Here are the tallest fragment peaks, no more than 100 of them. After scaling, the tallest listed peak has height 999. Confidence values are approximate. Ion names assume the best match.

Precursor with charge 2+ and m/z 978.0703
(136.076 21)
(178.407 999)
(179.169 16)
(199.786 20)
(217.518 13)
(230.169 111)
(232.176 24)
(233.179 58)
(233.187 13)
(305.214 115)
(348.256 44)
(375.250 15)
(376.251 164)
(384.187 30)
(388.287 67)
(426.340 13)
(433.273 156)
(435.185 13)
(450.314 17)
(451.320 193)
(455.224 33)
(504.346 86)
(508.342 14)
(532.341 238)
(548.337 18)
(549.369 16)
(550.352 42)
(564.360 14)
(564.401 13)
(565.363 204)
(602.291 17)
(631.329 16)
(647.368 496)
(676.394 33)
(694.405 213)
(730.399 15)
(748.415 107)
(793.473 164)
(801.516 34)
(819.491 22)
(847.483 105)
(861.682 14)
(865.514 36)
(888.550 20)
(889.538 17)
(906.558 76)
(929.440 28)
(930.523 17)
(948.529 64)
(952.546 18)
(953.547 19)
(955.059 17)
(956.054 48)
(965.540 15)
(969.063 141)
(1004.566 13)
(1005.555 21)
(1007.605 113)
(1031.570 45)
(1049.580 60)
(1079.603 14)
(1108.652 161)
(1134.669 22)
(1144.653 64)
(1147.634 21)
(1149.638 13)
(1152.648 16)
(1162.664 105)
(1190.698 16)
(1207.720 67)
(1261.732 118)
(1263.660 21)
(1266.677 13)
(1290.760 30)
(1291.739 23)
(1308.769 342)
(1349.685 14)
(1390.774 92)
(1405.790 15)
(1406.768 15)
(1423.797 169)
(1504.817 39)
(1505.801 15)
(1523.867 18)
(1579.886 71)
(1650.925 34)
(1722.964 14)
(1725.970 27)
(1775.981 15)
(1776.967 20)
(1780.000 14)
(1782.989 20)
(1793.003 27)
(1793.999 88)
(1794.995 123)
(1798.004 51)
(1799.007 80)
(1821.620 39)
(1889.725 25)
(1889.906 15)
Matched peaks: b4+ = 647.368, y9+ = 1308.769, b3+ = 532.341, y3+ = 694.405, y2+ = 565.363, y1+ = 451.320, y10+ = 1423.797, b1+ = 376.251, y4+ = 793.473, y7+ = 1108.652, b2+ = 433.273, p-H2O++ = 969.063, b10+ = 1261.732, tag ion = 305.214, y6+ = 1007.605, b5+ = 748.415, b6+ = 847.483, b9+ = 1162.664, b11+ = 1390.774, a3+ = 504.346, y5+ = 906.558, y12+ = 1579.886, y8+ = 1207.720, b7+ = 948.529, b9-H2O+ = 1144.653, b8+ = 1049.580, b8-H2O+ = 1031.570, a1+ = 348.256, b12+ = 1504.817, y3-H2O+ = 676.394, y9-H2O+ = 1290.760, y9-NH3+ = 1291.739, a6+ = 819.491, a9+ = 1134.669, y5-H2O+ = 888.550, y2-NH3+ = 548.337, b7-H2O+ = 930.523, y5-NH3+ = 889.538, y8-NH3+ = 1190.698, y10-NH3+ = 1406.768, b5-H2O+ = 730.399, y10-H2O+ = 1405.790
Leading candidate: [TMTpro]-AGVN[Deamidated]TVTTLVENK[TMTpro]
Certainty: confident
Modified residues: a TMTpro tag on the N-terminus, deamidation on N4 and a TMTpro tag on K13
Formula: C73[13C]14H149N17[15N]4O28
Calculated mass: 1954.1232 Da
Bond coverage: 12 of 12
Taxon: Homo sapiens
Neutral mass: 1954.126 Da

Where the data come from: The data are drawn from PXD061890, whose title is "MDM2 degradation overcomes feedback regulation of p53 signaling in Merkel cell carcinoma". The sample was obtained from Homo sapiens. Protease used: trypsin. Which instrument and fragmentation? Orbitrap Fusion Lumos and HCD.